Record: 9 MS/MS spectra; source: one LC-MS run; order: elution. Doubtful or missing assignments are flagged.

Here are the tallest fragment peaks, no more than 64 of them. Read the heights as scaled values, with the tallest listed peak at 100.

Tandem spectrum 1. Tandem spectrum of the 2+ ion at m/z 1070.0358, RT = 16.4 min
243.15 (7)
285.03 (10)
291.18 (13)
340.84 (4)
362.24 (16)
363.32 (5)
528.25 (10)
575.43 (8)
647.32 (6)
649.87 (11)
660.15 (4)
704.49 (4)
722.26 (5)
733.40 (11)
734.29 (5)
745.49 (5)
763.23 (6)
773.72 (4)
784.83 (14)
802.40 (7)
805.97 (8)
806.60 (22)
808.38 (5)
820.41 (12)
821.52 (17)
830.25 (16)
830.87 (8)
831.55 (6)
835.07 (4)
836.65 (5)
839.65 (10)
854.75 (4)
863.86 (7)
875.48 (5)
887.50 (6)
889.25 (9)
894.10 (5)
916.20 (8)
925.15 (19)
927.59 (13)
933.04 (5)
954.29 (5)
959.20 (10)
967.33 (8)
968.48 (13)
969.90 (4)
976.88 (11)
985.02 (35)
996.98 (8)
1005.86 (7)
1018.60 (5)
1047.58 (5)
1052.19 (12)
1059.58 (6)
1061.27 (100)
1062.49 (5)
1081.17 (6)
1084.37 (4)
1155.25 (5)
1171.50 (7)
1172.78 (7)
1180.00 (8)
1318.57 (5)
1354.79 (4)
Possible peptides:
* AVNQDKKNC(cam)LFSGTNVASGK as its M+1 isotope - 0.50
* AVNQDKKN(deam)C(cam)LFSGTNVASGK - 0.35
* AVN(deam)QDKKNC(cam)LFSGTNVASGK - 0.05
Protein's organism: Caenorhabditis elegans
Fragment ions for the first candidate: 285.03 -> b3 | 291.18 -> y3 | 362.24 -> y4 | 363.32 -> y4 iso1 | 528.25 -> b5 | 575.43 -> y6 | 733.40 -> y8 | 734.29 -> y8 iso1 | 802.40 -> y9-H2O | 805.97 -> y15++ | 820.41 -> y9 | 839.65 -> b15++ | 927.59 -> y17++ | 1171.50 -> b10 | 1318.57 -> b11 | 1354.79 -> y13

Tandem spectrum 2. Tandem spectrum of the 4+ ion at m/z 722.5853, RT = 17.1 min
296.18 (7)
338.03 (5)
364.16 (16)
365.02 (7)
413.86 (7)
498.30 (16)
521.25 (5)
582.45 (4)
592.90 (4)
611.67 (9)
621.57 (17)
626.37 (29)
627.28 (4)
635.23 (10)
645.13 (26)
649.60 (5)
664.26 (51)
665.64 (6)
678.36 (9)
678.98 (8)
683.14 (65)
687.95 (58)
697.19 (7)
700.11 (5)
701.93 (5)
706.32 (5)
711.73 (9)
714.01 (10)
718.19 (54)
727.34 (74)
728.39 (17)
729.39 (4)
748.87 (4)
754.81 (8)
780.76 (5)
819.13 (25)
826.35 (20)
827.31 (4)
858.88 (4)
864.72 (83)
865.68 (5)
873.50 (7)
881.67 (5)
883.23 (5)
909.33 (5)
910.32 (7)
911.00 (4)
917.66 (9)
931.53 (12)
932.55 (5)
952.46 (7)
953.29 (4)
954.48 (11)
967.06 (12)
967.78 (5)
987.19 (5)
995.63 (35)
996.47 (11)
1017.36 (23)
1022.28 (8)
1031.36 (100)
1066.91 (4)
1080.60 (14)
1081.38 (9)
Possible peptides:
* TGHHNMYREYRDTTVAGAVTQC(cam)YR as its M+1 isotope - 0.99
Formula: C121H184N40O39S2 | Bonds covered: 11 of 23 | Protein's organism: Caenorhabditis elegans
Fragment ions: 296.18 -> b3 | 364.16 -> y5++ | 413.86 -> y6++ | 498.30 -> y3 | 621.57 -> b15+++ | 626.37 -> y4 | 627.28 -> y4 iso1 | 645.13 -> b16+++ or b10++ | 664.26 -> y12++ or b17+++ | 678.36 -> b6 | 683.14 -> y17+++ | 687.95 -> b18+++ | 718.19 -> p-H2O++++ | 727.34 -> y5 | 728.39 -> y5 iso1 | 819.13 -> y20+++ | 826.35 -> y6 | 827.31 -> y6 iso1 | 864.72 -> y21+++ | 931.53 -> b15++ | 954.48 -> y8 | 967.06 -> b16++ | 995.63 -> b17++ | 1031.36 -> b18++ | 1080.60 -> b19++

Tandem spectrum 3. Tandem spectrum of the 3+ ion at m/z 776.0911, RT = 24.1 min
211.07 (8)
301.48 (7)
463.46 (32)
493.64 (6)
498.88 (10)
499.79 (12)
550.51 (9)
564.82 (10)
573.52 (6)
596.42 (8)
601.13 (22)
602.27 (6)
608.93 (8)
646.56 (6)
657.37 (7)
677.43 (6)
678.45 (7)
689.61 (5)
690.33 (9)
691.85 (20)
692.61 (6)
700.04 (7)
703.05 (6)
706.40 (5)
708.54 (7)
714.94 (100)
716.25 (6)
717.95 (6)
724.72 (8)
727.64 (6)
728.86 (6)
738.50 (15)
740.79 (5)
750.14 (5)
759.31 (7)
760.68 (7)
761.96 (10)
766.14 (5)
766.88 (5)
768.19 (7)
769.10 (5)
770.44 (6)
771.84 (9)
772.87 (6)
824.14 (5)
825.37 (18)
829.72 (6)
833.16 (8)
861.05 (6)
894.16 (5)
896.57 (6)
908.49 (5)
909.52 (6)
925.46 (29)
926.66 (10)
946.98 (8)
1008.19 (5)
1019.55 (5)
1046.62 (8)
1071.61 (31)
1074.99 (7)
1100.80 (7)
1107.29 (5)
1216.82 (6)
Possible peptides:
* IAPEEHPVLLTEAPLN(deam)PKSNR - 0.35
* IAPEEHPVLLTEAPLNPKSNR as its M+1 isotope - 0.25
* IAPEEHPVLLTEAPLNPKSN(deam)R - 0.15
* none of these - 0.25
Fragment ions for the first candidate: 463.46 -> y8++ | 550.51 -> b10++ | 601.13 -> b11++ or y5 | 677.43 -> b6 | 691.85 -> b13-H2O++ | 714.94 -> y19+++ | 716.25 -> y6 | 727.64 -> y13++ | 738.50 -> y20+++ | 825.37 -> y15++ | 894.16 -> y16++ | 908.49 -> y8-H2O | 909.52 -> y8-NH3 | 1019.55 -> b19++ | 1071.61 -> y19++ | 1107.29 -> y20++

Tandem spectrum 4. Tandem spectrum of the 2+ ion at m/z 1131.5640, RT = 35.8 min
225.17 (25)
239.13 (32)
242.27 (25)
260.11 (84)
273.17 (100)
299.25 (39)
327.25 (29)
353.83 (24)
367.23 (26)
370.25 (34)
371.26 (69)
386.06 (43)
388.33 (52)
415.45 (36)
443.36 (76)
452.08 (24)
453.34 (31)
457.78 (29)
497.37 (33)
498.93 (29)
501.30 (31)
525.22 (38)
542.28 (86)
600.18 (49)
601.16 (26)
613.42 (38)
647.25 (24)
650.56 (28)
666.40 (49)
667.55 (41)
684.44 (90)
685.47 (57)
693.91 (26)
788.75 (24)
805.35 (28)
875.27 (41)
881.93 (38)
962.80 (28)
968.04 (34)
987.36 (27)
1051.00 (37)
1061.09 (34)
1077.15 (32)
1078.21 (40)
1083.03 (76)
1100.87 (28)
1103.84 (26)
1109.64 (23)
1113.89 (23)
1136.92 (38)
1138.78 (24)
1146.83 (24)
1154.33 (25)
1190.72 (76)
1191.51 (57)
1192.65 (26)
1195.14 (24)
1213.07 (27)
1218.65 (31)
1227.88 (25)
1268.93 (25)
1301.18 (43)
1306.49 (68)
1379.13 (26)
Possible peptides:
* SGQIGVAAIC(cam)N(deam)GGGGSSGMVIQKL - 0.90
Formula: C93H160N28O33S2 | Bonds covered: 12 of 23 | Protein's organism: Caenorhabditis elegans
Fragment ions: 242.27 -> y2-H2O | 260.11 -> y2 | 273.17 -> b3 | 370.25 -> y3-H2O | 386.06 -> b4 | 388.33 -> y3 | 443.36 -> b5 | 501.30 -> y4 | 525.22 -> b6-NH3 | 542.28 -> b6 | 613.42 -> b7 | 666.40 -> b8-H2O | 684.44 -> b8 | 788.75 -> y7 | 962.80 -> y9 | 1190.72 -> y13

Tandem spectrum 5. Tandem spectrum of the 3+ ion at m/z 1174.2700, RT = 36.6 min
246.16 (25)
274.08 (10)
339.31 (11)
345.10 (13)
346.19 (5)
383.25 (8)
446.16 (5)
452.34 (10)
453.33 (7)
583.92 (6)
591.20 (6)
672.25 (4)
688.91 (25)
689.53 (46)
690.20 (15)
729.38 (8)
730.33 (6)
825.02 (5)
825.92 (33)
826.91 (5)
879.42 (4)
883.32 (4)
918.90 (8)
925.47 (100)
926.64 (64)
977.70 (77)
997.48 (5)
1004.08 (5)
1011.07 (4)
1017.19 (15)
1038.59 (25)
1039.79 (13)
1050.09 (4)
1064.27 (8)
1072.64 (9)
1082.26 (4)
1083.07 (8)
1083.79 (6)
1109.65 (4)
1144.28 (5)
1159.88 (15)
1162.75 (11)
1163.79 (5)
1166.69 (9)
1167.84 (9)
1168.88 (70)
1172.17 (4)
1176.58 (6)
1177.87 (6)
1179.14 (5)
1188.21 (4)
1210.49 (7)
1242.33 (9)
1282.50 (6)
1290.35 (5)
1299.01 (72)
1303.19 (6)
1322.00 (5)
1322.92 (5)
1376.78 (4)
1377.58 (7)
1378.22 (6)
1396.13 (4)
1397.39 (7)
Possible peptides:
* C(cam)IAMDGTEGLVRGQPVADTGDPIKIPVGPETLGR as its M+1 isotope - 0.90
Formula: C150H251N43O50S2 | Bonds covered: 11 of 33 | Protein's organism: Caenorhabditis elegans
Fragment ions: 246.16 -> a2 | 274.08 -> b2 | 345.10 -> b3 or y3 | 446.16 -> y4 | 583.92 -> y11++ | 591.20 -> b5 | 672.25 -> y6 | 688.91 -> y13++ | 729.38 -> y7 | 825.92 -> y16++ | 925.47 -> y9 | 926.64 -> y9 iso1 | 1038.59 -> y10 | 1072.64 -> b21++ | 1083.07 -> y32+++ | 1166.69 -> y11 | 1167.84 -> p-H2O+++ | 1322.00 -> y26++ | 1376.78 -> y13 | 1396.13 -> b27++

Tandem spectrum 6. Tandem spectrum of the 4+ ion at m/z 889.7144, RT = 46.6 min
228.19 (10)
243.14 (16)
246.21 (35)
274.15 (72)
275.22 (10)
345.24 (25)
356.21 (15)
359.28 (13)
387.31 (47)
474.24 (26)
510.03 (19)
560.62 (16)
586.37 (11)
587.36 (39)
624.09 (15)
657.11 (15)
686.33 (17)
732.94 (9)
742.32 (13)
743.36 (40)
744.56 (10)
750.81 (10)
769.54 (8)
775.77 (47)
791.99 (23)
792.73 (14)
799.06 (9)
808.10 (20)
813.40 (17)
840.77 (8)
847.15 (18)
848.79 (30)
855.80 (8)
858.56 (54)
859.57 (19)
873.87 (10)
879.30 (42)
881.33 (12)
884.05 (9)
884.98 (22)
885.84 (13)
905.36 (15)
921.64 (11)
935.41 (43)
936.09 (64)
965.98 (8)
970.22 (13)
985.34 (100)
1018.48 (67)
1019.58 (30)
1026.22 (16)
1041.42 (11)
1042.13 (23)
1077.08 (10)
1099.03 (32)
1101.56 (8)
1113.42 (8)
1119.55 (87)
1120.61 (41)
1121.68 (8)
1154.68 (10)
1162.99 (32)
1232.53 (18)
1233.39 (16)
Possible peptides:
* C(cam)IIPNEKKQSGMIDAALVLNQLTC(cam)N(deam)GVLEGIR - 0.98
Formula: C151H259N43O49S3 | Bonds covered: 18 of 31
Fragment ions: 246.21 -> a2 | 274.15 -> b2 | 345.24 -> y3 | 359.28 -> a3 | 387.31 -> b3 | 474.24 -> y4 | 587.36 -> y5 | 686.33 -> y6 | 743.36 -> y7 | 744.56 -> y7 iso1 | 775.77 -> b21+++ | 808.10 -> b14++ | 813.40 -> b22+++ | 858.56 -> y8 | 859.57 -> y8 iso1 | 879.30 -> b16++ | 935.41 -> b17++ | 936.09 -> y17++ | 985.34 -> b18++ | 1018.48 -> y9 | 1019.58 -> y9 iso1 | 1041.42 -> b19++ | 1099.03 -> b20++ | 1101.56 -> y10-H2O | 1119.55 -> y10 | 1120.61 -> y10 iso1 | 1162.99 -> b21++ | 1232.53 -> y11 | 1233.39 -> y11 iso1

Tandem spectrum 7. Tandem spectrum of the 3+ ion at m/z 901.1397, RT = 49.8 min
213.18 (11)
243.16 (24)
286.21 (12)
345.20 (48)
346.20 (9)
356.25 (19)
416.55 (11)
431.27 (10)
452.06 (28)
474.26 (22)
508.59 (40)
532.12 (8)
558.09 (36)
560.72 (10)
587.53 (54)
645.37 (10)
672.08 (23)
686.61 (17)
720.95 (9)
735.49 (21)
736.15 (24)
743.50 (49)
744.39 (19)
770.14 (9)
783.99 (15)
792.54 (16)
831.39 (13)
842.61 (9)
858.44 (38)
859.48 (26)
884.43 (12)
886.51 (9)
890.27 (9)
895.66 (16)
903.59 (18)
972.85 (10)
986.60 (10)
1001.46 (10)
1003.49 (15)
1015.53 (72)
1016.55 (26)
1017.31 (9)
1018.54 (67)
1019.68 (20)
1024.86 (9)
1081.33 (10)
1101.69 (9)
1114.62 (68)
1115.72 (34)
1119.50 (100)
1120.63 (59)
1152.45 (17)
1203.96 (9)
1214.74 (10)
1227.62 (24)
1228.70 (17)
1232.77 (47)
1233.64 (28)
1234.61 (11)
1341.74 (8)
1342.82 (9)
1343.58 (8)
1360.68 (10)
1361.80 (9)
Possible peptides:
* KQSGMIDAALVLNQLTC(cam)N(deam)GVLEGIR - 0.98
Formula: C114H197N33O38S2 | Bonds covered: 15 of 24
Fragment ions: 345.20 -> y3 | 474.26 -> y4 | 508.59 -> b10++ | 532.12 -> b5 | 558.09 -> b11++ | 587.53 -> y5 | 645.37 -> b6 | 735.49 -> b14++ | 743.50 -> y7 | 744.39 -> y7 iso1 | 831.39 -> b8 | 842.61 -> b16++ | 858.44 -> y8 | 859.48 -> y8 iso1 | 884.43 -> b9-H2O | 1001.46 -> y9-NH3 | 1015.53 -> b10 | 1016.55 -> b10 iso1 | 1018.54 -> y9 | 1019.68 -> y9 iso1 | 1114.62 -> b11 or b21++ | 1119.50 -> y10 | 1120.63 -> y10 iso1 | 1227.62 -> b12 | 1228.70 -> b12 iso1 | 1232.77 -> y11 | 1233.64 -> y11 iso1 | 1341.74 -> b13 | 1360.68 -> y12 | 1361.80 -> y12 iso1

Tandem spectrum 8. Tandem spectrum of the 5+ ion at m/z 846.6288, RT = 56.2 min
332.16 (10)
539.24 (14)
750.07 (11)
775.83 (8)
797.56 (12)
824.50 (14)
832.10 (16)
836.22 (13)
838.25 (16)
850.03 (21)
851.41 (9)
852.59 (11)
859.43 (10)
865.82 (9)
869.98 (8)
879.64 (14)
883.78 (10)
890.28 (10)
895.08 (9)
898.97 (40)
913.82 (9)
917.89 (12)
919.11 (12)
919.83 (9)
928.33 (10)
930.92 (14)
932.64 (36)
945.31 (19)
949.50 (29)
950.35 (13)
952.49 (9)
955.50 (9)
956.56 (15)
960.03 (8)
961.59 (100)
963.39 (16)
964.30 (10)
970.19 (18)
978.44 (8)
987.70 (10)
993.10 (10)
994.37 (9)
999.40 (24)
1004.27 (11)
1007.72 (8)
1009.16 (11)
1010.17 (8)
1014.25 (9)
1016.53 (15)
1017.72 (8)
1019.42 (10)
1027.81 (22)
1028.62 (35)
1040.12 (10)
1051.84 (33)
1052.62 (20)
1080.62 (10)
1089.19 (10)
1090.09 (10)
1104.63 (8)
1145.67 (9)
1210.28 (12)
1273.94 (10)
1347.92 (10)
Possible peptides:
* YSVWIGGSILASLSTFQQMWISKQ(deam)EYDESGPSIVHRK - 0.45
* YSVWIGGSILASLSTFQQMWISKQEYDESGPSIVHRK as its M+1 isotope - 0.25
* YSVWIGGSILASLSTFQQMWISKQEYDESGPSIVHR(cit)K - 0.10
* none of these - 0.20
Fragment ions for the first candidate: 539.24 -> y4 | 836.22 -> y7 | 898.97 -> y22+++ | 930.92 -> y16++ | 932.64 -> y23+++ | 945.31 -> b9-H2O | 961.59 -> y24+++ | 963.39 -> b9 or y9-NH3 | 970.19 -> b18++ | 1028.62 -> y26+++ | 1051.84 -> y27+++ | 1080.62 -> y18++ | 1210.28 -> y20++ | 1273.94 -> y21++

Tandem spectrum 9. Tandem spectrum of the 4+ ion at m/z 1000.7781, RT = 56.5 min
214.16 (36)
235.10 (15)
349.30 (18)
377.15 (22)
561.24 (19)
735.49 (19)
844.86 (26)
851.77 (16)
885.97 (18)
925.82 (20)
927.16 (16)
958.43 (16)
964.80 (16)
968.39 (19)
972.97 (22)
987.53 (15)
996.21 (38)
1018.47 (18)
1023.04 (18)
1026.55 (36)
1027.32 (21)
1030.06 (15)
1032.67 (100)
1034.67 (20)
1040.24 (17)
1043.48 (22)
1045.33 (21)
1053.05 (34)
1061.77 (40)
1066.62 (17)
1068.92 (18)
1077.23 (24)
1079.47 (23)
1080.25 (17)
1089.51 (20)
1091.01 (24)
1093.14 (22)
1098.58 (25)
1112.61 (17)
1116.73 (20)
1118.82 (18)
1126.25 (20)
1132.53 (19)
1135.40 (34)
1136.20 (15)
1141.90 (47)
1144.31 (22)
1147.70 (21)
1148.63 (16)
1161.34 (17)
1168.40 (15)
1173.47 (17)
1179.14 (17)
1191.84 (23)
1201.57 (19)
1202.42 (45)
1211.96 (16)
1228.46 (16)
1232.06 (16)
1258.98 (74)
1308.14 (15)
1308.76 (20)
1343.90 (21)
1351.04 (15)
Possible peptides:
* AAAYALQESPVVNAVLDENEIVYRHFVDISVAVATPK as its M+1 isotope - 0.75
* AAAYALQESPVVNAVLDEN(deam)EIVYRHFVDISVAVATPK - 0.05
* none of these - 0.20
Fragment ions for the first candidate: 214.16 -> b3 | 377.15 -> b4 | 561.24 -> b6 | 996.21 -> p-H2O++++ | 1023.04 -> y18++ | 1032.67 -> y28+++ | 1043.48 -> b20++ | 1079.47 -> y19++ | 1144.31 -> y20++ | 1201.57 -> y21++ | 1308.76 -> b24++

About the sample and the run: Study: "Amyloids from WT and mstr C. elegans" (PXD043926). Sample species: Caenorhabditis elegans. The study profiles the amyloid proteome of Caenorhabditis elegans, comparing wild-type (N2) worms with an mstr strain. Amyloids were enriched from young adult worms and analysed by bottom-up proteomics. Young adult worms homogenized in NP-40 lysis buffer, Benzonase-treated; insoluble pellet washed, amyloids recovered in water washes and salted out with 200 mM NaCl; trypsin and chymotrypsin digestion; Orbitrap Fusion Lumos LC-MS/MS. Experimental condition: strain: N2; genotype: wild type; material: whole worms; time: young adult; extract: amyloid enrichment (water-recovered, NaCl-precipitated insoluble fraction). Digestion protease: trypsin. The instrument was Orbitrap Fusion Lumos, and the fragmentation method was HCD. Fragments were measured at unit resolution, so match them within 0.5 m/z.